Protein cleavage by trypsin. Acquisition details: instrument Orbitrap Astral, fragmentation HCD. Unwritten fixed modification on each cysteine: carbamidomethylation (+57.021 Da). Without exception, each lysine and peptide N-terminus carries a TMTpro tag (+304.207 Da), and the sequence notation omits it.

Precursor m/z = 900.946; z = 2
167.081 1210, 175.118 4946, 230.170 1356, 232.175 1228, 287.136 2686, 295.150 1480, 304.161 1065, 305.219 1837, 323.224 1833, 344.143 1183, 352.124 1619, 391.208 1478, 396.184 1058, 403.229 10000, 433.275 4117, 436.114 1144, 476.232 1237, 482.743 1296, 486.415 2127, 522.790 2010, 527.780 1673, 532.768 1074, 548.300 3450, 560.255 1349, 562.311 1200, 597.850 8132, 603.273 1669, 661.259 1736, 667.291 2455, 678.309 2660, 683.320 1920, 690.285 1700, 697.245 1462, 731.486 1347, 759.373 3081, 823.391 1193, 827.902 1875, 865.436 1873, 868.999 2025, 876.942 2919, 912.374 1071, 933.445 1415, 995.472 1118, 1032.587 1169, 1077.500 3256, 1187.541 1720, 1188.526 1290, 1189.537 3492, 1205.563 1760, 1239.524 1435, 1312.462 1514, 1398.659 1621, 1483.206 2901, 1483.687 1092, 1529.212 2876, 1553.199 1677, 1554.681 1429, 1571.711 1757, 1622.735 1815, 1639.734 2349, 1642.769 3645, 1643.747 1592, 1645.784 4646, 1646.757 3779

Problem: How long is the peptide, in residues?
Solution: Its length is 14 residues.

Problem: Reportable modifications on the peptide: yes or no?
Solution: No reportable modification.

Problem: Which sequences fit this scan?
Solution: QYQGSGGVAMDVER (99%)

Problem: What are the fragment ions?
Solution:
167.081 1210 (unassigned), 175.118 4946 (y1), 230.170 1356 (unassigned), 232.175 1228 (unassigned), 287.136 2686 (y2-NH3), 295.150 1480 (unassigned), 304.161 1065 (y2), 305.219 1837 (unassigned), 323.224 1833 (unassigned), 344.143 1183 (internal DVE), 352.124 1619 (unassigned), 391.208 1478 (unassigned), 396.184 1058 (unassigned), 403.229 10000 (y3), 433.275 4117 (b1), 436.114 1144 (unassigned), 476.232 1237 (unassigned), 482.743 1296 (unassigned), 486.415 2127 (unassigned), 522.790 2010 (unassigned), 527.780 1673 (unassigned), 532.768 1074 (unassigned), 548.300 3450 (unassigned), 560.255 1349 (unassigned), 562.311 1200 (unassigned), 597.850 8132 (unassigned), 603.273 1669 (unassigned), 661.259 1736 (unassigned), 667.291 2455 (unassigned), 678.309 2660 (unassigned), 683.320 1920 (unassigned), 690.285 1700 (unassigned), 697.245 1462 (unassigned), 731.486 1347 (unassigned), 759.373 3081 (unassigned), 823.391 1193 (unassigned), 827.902 1875 (unassigned), 865.436 1873 (unassigned), 868.999 2025 (unassigned), 876.942 2919 (unassigned), 912.374 1071 (unassigned), 933.445 1415 (y9), 995.472 1118 (unassigned), 1032.587 1169 (unassigned), 1077.500 3256 (y11), 1187.541 1720 (y12-H2O), 1188.526 1290 (y12-NH3), 1189.537 3492 (unassigned), 1205.563 1760 (y12), 1239.524 1435 (unassigned), 1312.462 1514 (unassigned), 1398.659 1621 (b11), 1483.206 2901 (unassigned), 1483.687 1092 (unassigned), 1529.212 2876 (unassigned), 1553.199 1677 (unassigned), 1554.681 1429 (unassigned), 1571.711 1757 (unassigned), 1622.735 1815 (unassigned), 1639.734 2349 (unassigned), 1642.769 3645 (unassigned), 1643.747 1592 (unassigned), 1645.784 4646 (unassigned), 1646.757 3779 (unassigned)

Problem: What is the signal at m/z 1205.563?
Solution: m/z 1205.563 = y12; the last 12 residues (QGSGGVAMDVER), charge 1+.

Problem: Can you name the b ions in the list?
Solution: b1 and b11.